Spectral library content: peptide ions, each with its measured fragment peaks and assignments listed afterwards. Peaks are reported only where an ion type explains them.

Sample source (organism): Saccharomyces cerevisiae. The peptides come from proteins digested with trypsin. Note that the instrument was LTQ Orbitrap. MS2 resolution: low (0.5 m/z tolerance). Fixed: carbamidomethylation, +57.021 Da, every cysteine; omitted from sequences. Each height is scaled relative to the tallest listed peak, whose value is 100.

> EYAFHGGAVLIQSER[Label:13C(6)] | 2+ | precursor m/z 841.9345
moz 587.04; rel_int 22; label y11++
moz 630.29; rel_int 8; label b5-H2O
moz 648.38; rel_int 8; label b5
moz 649.49; rel_int 3; label b5 13C
moz 660.64; rel_int 9; label y12++
moz 677.26; rel_int 3; label a6
moz 705.33; rel_int 4; label b6
moz 751.54; rel_int 14; label y6
moz 752.49; rel_int 3; label y6 13C
moz 777.71; rel_int 10; label y14++
moz 815.55; rel_int 5; label b8-H2O
moz 832.97; rel_int 100; label precursor-H2O++
moz 850.73; rel_int 4; label y7
moz 914.55; rel_int 5; label b9-H2O
moz 921.69; rel_int 4; label y8
moz 932.54; rel_int 7; label b9
moz 978.59; rel_int 14; label y9
moz 979.69; rel_int 4; label y9 13C
moz 1035.75; rel_int 36; label y10
moz 1036.66; rel_int 17; label y10 13C
moz 1172.68; rel_int 17; label y11
moz 1173.72; rel_int 7; label y11 13C
Match confidence: 99%